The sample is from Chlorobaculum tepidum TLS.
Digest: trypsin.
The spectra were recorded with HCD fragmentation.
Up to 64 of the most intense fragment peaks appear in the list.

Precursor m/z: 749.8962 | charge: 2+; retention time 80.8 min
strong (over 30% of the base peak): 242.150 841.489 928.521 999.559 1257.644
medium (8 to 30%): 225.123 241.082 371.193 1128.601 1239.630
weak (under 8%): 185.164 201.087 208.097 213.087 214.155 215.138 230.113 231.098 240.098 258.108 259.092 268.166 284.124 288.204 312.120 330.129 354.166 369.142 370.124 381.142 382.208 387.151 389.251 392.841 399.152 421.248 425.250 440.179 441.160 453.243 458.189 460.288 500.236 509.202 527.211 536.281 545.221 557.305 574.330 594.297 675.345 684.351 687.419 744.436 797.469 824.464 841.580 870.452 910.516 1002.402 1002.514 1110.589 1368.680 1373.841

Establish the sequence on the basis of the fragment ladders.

At charge 2+, a precursor m/z of 749.8962 gives a neutral mass of 1497.778 Da.

Beginning at water plus a proton (19.018), read the y ions from the C-terminus:
y2 288.204: +269.186 = a gap that could be L/I + R
y3 389.251: +101.047 = T
y4 460.288: +71.037 = A
y5 574.330: +114.042 = N
y6 687.419: +113.089 = L/I
y7 744.436: +57.017 = G
y8 841.489: +97.053 = P
y9 928.521: +87.032 = S
y10 999.559: +71.038 = A
y11 1128.601: +129.042 = E
y12 1257.644: +129.043 = E
From: last y ion; to: whole peptide (MH+); difference: 241.14 = a gap that could be L/I + Q

b ladder from the N-terminus, baseline proton = 1.007:
b2 242.150: +241.143 = a gap that could be L/I + Q
b3 371.193: +129.043 = E
b4 500.236: +129.043 = E

Sequence with mass gaps: <241.143>EEASPGLNAT<269.186>. L is written for L/I.

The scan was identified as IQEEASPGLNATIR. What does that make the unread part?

- IQ: calculated 241.143, observed 241.143
- IR: calculated 269.185, observed 269.186
Peptide mass: 1497.779 Da (calculated).

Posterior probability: 0.99
Fragment annotation:
- 201.087: internal EA
- 214.155: a2
- 215.138: internal TI
- 225.123: b2-NH3
- 230.113: internal QE-CO
- 231.098: internal EE-CO
- 240.098: internal QE-H2O
- 241.082: internal EE-H2O
- 242.150: b2
- 258.108: internal QE
- 259.092: internal EE
- 268.166: internal PGL
- 288.204: y2
- 312.120: internal EEA-H2O
- 330.129: internal EEA
- 354.166: b3-NH3
- 369.142: internal QEE-H2O
- 371.193: b3
- 382.208: internal PGLN
- 387.151: internal QEE
- 389.251: y3
- 421.248: y8++
- 453.243: internal PGLNA
- 458.189: internal QEEA
- 460.288: y4
- 500.236: b4
- 557.305: y5-NH3
- 574.330: y5
- 684.351: y13-H2O++
- 687.419: y6
- 744.436: y7
- 824.464: y8-NH3
- 841.489: y8
- 910.516: y9-H2O
- 928.521: y9
- 999.559: y10
- 1110.589: y11-H2O
- 1128.601: y11
- 1239.630: y12-H2O
- 1257.644: y12
- 1368.680: y13-NH3